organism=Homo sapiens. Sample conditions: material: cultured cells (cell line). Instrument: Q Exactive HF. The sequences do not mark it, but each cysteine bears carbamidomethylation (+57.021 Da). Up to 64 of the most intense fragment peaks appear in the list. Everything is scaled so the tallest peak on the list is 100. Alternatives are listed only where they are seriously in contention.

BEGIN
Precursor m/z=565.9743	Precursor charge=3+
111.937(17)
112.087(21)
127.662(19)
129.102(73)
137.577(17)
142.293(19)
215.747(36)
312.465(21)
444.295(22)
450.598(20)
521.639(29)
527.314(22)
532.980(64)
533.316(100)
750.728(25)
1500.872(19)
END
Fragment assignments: -
Putative peptide: unknown
Neutral mass: 1694.901 Da